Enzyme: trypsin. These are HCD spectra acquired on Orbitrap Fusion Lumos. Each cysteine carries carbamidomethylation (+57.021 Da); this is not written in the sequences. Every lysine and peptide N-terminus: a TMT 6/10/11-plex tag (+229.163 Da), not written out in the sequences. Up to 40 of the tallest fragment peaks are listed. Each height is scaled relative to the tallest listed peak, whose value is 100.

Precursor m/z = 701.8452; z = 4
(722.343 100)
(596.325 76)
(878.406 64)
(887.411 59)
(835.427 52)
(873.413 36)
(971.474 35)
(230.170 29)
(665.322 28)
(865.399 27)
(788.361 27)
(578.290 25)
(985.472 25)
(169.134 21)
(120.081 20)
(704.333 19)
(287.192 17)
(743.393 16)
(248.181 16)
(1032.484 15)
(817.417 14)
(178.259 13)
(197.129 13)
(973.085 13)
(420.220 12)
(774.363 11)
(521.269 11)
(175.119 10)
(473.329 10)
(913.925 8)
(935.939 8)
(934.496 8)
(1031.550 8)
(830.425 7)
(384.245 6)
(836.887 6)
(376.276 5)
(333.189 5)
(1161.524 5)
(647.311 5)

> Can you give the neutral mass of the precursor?
(m/z − 1.00728) × 4 = 2803.352 Da.

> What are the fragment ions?
175.12,y1
333.19,y3
420.22,y4
521.27,y5
578.29,y6
665.32,y7
722.34,y8
835.43,y9
934.50,y10
1031.55,y11
287.19,b1
384.25,b2
596.33,b4
743.39,b5
830.43,b6
1032.48,b8
1161.52,b9
788.36,b12^2+
836.89,b13^2+
887.41,b14^2+
935.94,b15^2+
985.47,b16^2+
647.31,y7-18
704.33,y8-18
817.42,y9-18
878.41,b14-18^2+
169.13,internal-PV-28
197.13,internal-PV
120.08,imm. F
230.17,intact tag

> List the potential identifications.
GPPDFSSDEEREPTPVLGSGTSTGR
Confidence: 99%

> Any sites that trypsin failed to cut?
1, C-terminal to R11.

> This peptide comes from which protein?
Lamina-associated polypeptide 2, isoforms beta/delta/epsilon/gamma (H671_1g3499, A0A061ILB0), residues 61 to 85; number of other genes with the same peptide: 1.